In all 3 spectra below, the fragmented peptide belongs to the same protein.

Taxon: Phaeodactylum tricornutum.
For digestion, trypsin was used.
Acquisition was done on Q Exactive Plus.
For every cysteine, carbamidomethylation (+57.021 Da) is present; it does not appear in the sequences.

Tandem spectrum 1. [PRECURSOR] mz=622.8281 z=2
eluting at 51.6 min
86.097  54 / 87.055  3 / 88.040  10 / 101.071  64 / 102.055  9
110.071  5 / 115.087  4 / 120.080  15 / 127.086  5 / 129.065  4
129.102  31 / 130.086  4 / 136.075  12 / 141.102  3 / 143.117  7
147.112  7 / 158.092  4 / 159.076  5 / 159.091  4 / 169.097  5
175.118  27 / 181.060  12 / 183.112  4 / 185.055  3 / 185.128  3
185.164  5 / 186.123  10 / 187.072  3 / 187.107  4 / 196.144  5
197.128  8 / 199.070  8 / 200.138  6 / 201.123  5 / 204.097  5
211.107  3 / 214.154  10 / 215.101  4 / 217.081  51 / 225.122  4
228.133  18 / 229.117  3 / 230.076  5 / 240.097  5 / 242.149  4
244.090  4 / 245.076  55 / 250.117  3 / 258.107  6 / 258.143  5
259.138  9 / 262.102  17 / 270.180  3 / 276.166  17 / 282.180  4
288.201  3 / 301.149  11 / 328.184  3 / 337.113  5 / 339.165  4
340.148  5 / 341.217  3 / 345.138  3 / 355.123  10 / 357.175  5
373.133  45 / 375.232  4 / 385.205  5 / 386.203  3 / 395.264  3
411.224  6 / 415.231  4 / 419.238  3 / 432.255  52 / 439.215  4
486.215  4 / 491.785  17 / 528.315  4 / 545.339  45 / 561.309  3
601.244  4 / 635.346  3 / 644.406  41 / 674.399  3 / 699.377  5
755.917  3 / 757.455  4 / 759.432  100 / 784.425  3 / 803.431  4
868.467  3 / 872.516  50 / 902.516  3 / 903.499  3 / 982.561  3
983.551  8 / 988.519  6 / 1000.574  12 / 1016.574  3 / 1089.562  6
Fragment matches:
175.118 → y1 +R
276.166 → y2 +T
375.232 → y3 +V
432.255 → y4 +G
545.339 → y5 +L
644.406 → y6 +V
759.432 → y7 +D
872.516 → y8 +I
1000.574 → y9 +Q
245.076 → b2 +DE
373.133 → b3 +Q
486.215 → b4 +I
601.244 → b5 +D
158.092 → y1-17
259.138 → y2-17
415.231 → y4-17
528.315 → y5-17
982.561 → y9-18
983.551 → y9-17
491.785 → y9-18^2
355.123 → b3-18
88.040 → a1
217.081 → a2
345.138 → a3
183.112 → VT-18 internal
187.107 → DV-28 internal
201.123 → VT internal
214.154 → QI-28 internal
215.101 → DV internal
229.117 → ID internal
240.097 → EQ-18 internal
242.149 → QI internal
258.107 → EQ internal
258.143 → GVT internal
270.180 → VLG internal
328.184 → IDV internal
357.175 → QID internal
385.205 → DVLG internal
86.097 → immonium L/I
101.071 → immonium Q
102.055 → immonium E
Interpretation: DEQIDVLGVTR
How sure: very high, 99%
Alternative assignments: none in contention

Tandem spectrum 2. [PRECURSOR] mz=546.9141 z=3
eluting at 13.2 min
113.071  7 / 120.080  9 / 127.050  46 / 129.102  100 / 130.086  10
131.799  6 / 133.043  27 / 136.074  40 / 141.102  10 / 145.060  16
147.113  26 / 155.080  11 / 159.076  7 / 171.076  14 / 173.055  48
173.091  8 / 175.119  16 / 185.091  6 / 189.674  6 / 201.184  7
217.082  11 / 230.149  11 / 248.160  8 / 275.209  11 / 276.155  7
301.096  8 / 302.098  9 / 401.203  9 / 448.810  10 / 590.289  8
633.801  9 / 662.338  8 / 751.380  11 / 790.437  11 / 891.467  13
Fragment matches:
147.113 → y1 +K
275.209 → y2 +K
790.437 → y7
891.467 → y8 +T
590.289 → y10^2 +CQ
633.801 → y11^2 +S
173.055 → b2 +GD
302.098 → b3 +E
129.102 → y1-18
130.086 → y1-17
145.060 → a2
401.203 → ADLT internal
133.043 → immonium C(cam)
Interpretation: GDEASCQTDADLTKK
How sure: very high, 99%
Alternative assignments: none in contention

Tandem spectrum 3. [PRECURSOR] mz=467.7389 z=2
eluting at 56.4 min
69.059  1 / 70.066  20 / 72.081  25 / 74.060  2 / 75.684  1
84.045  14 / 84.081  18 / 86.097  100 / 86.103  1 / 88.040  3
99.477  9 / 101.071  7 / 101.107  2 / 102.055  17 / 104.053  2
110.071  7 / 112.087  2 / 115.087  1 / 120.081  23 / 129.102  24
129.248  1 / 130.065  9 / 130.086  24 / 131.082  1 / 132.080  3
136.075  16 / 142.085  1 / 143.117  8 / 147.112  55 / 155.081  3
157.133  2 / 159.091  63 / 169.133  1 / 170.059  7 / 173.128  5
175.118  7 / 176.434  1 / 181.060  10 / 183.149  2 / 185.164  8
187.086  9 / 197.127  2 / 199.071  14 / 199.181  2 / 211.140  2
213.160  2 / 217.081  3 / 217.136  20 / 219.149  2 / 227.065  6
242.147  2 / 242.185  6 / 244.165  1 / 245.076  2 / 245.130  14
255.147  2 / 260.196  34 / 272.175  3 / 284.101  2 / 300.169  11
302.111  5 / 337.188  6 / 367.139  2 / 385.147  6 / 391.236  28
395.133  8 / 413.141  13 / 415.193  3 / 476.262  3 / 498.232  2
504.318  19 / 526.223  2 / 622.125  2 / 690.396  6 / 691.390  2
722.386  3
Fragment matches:
147.112 → y1 +K
260.196 → y2 +L
391.236 → y3 +M
504.318 → y4 +L
690.396 → y5 +W
245.076 → b2 +ED
129.102 → y1-18
130.086 → y1-17
242.185 → y2-18
337.188 → y5-17^2
227.065 → b2-18
413.141 → b3-18
526.223 → b4-18
102.055 → a1
217.081 → a2
217.136 → LM-28 internal
245.130 → LM internal
272.175 → WL-28 internal
300.169 → WL internal
302.111 → DW internal
415.193 → DWL internal
84.045 → immonium E-18
84.081 → immonium K-17
86.097 → immonium L/I
88.040 → immonium D
101.107 → immonium K
104.053 → immonium M
159.091 → immonium W
Interpretation: EDWLMLK
How sure: very high, 99%
Alternative assignments: none in contention

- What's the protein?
  60S ribosomal protein L3 (PHATR_13361, B5Y405).

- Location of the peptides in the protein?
  DEQIDVLGVTR (212-222), GDEASCQTDADLTKK (289-303), EDWLMLK (319-325).

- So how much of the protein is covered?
  8%, that is 33 of 389 residues.